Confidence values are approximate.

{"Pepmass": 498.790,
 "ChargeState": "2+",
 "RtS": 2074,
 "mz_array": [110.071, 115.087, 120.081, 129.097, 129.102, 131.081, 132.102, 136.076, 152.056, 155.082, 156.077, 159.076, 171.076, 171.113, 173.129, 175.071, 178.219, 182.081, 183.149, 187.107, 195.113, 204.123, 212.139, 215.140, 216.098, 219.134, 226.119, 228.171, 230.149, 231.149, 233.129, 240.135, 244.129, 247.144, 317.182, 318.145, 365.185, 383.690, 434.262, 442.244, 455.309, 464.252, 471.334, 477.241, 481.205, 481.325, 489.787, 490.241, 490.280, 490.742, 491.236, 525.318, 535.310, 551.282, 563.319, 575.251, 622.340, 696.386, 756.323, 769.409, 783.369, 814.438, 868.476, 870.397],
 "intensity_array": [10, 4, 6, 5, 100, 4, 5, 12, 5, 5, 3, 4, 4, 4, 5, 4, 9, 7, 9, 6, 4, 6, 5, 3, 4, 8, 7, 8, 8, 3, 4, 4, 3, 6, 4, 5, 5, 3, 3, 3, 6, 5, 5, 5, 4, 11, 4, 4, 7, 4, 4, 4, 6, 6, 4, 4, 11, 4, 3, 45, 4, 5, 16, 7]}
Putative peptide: KVFSTKSSL
Confidence: 98%
Formula: C45H77N11O14
Monoisotopic mass: 995.5651 Da
Bond coverage: 7 of 8
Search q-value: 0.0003
Protein's organism: Homo sapiens
Observed mass: 995.565 Da
Residues the ladder does not order: K6-S7
Interpreted peaks: immonium F (120.081); y_1 (132.102); y_2 (219.134); b_2 (228.171); internal STK (317.182); y_4 (434.262); internal FSTK (464.252); parent-H2O++ (489.787); parent-NH3++ (490.280); y_5 (535.310); b_5 (563.319); y_6 (622.340); y_7 (769.409); y_8 (868.476)

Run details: The sample analysed here came from Homo sapiens. Sample conditions: extract: HLA-I bound peptides (immunoprecipitation). No digest: the peptides were measured without adding a protease. Acquisition: HCD on Orbitrap Fusion Lumos.